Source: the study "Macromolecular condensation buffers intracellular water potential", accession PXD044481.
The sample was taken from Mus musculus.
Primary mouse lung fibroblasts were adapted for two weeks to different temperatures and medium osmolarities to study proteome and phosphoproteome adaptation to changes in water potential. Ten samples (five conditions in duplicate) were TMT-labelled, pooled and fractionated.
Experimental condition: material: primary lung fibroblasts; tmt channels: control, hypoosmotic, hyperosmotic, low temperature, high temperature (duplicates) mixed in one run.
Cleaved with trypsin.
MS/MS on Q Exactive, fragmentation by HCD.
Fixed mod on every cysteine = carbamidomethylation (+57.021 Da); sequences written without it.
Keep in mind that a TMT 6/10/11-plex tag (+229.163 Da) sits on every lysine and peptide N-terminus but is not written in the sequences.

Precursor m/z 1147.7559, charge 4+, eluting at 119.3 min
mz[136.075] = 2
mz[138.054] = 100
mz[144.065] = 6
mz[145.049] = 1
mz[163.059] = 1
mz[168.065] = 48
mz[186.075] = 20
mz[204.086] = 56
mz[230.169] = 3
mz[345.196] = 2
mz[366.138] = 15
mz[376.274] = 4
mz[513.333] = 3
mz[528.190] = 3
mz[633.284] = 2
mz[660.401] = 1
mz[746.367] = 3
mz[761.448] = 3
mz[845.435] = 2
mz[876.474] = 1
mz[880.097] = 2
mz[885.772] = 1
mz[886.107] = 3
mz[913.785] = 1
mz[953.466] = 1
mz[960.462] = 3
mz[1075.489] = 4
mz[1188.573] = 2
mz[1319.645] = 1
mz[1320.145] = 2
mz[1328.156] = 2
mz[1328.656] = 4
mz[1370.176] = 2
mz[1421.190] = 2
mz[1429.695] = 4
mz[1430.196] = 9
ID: DQCIVDDITYNVNDTFHK, glycosylated (about 1931 Da of glycan, composition uncertain), taking the precursor as the M+2 isotope peak
Certainty: 90%
Precursor neutral mass: 4586.994 Da
Assignments:
| m/z | ion |
|---|---|
| 136.075 | Imm-Y |
| 138.054 | oxonium HexNAc fragment |
| 144.065 | oxonium HexNAc fragment |
| 168.065 | oxonium HexNAc-2H2O |
| 186.075 | oxonium HexNAc-H2O |
| 204.086 | oxonium HexNAc |
| 230.169 | whole tag |
| 345.196 | b1 |
| 366.138 | oxonium HexHexNAc |
| 376.274 | y1 |
| 513.333 | y2 |
| 528.190 | oxonium Hex2HexNAc |
| 633.284 | b3 |
| 660.401 | y3 |
| 746.367 | b4 |
| 761.448 | y4 |
| 845.435 | b5 |
| 876.474 | y5 |
| 885.772 | Y0 3+ |
| 886.107 | Y0 3+ isotope |
| 953.466 | Y1 3+ |
| 960.462 | b6 |
| 1075.489 | b7 |
| 1188.573 | b8 |
| 1328.156 | Y0 2+ |
| 1328.656 | Y0 2+ isotope |
| 1429.695 | Y1 2+ |
| 1430.196 | Y1 2+ isotope |